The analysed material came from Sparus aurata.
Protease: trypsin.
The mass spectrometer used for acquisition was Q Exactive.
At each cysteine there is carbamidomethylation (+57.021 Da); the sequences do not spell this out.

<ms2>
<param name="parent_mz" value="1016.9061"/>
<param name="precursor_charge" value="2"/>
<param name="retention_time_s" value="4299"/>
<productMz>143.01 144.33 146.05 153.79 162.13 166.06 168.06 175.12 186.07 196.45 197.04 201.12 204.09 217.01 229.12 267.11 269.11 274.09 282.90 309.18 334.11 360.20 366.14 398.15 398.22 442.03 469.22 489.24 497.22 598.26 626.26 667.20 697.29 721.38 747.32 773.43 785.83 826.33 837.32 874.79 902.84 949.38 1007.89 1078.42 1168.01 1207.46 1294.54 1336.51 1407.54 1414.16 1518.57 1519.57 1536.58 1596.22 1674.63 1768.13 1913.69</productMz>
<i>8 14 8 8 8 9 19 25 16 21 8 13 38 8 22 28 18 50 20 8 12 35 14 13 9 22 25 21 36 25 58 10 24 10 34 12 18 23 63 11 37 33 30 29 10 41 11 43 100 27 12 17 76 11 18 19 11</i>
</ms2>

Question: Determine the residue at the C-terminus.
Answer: That is arginine (R).

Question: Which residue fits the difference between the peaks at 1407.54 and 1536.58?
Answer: Gap of 129.04 observed, consistent with residue mass 129.04 for glutamate (E).

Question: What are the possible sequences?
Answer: DLMHEAEEESDEEEGQR
ID confidence: 99%

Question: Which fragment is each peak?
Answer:
175.12,y1
201.12,a2
229.12,b2
267.11,internal HE
269.11,internal MH
360.20,y3
398.15,internal MHE
469.22,a4
489.24,y4
497.22,b4
598.26,a5
626.26,b5
697.29,b6
747.32,y6
826.33,b7
837.32,y14++
902.84,y15++
949.38,y8
1007.89,precursor-H2O++
1078.42,y9
1207.46,y10
1336.51,y11
1407.54,y12
1518.57,y13-H2O
1519.57,y13-NH3
1536.58,y13

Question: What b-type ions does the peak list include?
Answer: b2, b4, b5, b6 and b7.

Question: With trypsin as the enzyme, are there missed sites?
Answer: It has none.

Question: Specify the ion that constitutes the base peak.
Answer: Ion y12 is the peak at m/z 1407.54: the last 12 residues (AEEESDEEEGQR), charge 1+.